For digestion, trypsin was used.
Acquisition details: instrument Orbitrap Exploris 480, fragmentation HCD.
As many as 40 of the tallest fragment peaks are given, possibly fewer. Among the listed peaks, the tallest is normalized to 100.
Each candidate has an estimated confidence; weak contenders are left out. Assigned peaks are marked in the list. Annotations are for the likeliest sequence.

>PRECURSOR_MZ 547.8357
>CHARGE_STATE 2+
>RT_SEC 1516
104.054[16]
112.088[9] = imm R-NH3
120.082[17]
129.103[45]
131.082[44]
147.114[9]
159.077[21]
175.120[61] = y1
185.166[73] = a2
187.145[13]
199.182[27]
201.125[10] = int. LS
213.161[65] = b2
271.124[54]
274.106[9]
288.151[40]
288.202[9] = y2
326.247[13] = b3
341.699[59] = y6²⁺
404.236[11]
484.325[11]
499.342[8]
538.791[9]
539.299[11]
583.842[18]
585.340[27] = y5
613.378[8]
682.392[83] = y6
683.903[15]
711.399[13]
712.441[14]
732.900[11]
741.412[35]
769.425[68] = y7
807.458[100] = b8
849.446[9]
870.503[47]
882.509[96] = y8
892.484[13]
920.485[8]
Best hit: VILSPPAELR
Estimated confidence: secure, 99%
Alternative assignments: none
Modifications: none | Precursor mass error: +6.7 ppm | Share of listed intensity explained: 56% | Bond coverage: 6 of 9